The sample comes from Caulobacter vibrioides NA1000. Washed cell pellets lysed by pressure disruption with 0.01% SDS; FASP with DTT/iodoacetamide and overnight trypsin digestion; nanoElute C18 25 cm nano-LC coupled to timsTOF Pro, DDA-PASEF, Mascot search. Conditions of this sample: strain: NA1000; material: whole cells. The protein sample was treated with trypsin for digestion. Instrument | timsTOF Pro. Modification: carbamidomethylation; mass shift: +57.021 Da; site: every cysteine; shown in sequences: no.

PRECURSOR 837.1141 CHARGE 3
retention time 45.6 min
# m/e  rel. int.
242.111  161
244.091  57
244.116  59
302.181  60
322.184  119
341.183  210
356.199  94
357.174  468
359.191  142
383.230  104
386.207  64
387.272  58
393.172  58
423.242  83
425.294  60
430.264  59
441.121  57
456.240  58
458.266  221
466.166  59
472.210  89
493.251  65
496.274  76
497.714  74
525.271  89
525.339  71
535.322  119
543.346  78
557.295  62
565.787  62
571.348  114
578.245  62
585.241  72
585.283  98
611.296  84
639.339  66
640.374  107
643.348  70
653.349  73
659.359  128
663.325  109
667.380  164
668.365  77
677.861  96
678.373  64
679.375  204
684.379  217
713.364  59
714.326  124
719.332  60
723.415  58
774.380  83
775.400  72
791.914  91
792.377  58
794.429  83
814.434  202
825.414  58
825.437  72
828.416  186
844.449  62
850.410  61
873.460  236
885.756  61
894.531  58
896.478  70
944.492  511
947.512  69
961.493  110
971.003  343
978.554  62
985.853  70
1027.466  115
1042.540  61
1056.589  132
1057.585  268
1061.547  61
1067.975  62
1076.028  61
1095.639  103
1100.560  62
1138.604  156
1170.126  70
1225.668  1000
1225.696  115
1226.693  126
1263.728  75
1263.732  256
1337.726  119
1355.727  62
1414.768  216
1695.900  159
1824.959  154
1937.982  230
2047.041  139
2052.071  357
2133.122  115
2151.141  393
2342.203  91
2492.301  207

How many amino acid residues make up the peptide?
A total of 23 residues.

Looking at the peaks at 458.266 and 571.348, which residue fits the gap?
The gap is 113.082, which matches leucine or isoleucine (L/I), residue mass 113.084.

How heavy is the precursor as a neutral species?
(m/z − 1.00728) × 3 = 2508.320 Da.

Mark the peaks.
[(242.111, "b3-H2O"), (244.091, "internal NE"), (322.184, "y2"), (341.183, "b4-H2O"), (357.174, "internal LNE"), (359.191, "b4"), (430.264, "a5"), (458.266, "b5"), (543.346, "a6"), (571.348, "b6"), (659.359, "y5"), (667.380, "b7-H2O"), (668.365, "b7-NH3"), (677.861, "y12²⁺"), (774.380, "y6"), (791.914, "y14²⁺"), (814.434, "b8"), (873.460, "y7"), (944.492, "y8"), (961.493, "y17-NH3²⁺"), (1042.540, "b10"), (1057.585, "y9"), (1138.604, "b11-NH3"), (1225.668, "y11"), (1695.900, "y15"), (1824.959, "y16"), (2052.071, "y18"), (2133.122, "y19-H2O"), (2151.141, "y19")]

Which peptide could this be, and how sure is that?
TASVVLNELDIEPAIAVDTHVFR (99%)

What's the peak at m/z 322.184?
Ion: y2. m/z: 322.184. Corresponds to the last 2 residues (FR), charge 1+.